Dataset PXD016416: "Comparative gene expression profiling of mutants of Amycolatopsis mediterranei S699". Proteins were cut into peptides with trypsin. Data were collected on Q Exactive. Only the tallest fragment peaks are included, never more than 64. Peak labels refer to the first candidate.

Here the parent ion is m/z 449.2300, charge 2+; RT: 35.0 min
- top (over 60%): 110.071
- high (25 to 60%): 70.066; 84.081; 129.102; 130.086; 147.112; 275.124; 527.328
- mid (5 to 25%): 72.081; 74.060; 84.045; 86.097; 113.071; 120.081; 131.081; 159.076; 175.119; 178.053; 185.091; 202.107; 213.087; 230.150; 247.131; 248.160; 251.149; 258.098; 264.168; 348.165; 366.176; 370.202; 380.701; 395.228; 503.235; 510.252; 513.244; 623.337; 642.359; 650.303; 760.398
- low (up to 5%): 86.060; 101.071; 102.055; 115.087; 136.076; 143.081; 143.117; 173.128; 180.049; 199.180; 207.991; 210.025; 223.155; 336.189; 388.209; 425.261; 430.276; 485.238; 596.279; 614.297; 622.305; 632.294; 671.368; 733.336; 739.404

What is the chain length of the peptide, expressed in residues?
It contains 7 residues.

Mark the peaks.
- y(1), 147.112
- y(2), 248.160
- y(3), 395.228
- y(4), 510.252
- y(5), 623.337
- y(6), 760.398
- y(6)(2+), 380.701
- b(2), 275.124
- b(3), 388.209
- b(4), 503.235
- b(5), 650.303
- y(1)-H2O, 129.102
- y(1)-NH3, 130.086
- y(2)-H2O, 230.150
- b(5)-H2O, 632.294
- b(6)-H2O, 733.336
- a(2), 247.131
- a(5), 622.305
- int(HL-CO), 223.155
- int(HL), 251.149
- int(HLD), 366.176
- int(HLDF), 513.244
- immonium T, 74.060
- immonium K-NH3, 84.081
- immonium L/I, 86.097
- immonium H, 110.071
- immonium F, 120.081

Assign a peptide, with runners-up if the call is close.
HHLDFTK [good]

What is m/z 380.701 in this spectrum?
The ion at m/z 380.701 is y(6)(2+), corresponding to the last 6 residues (HLDFTK), charge 2+.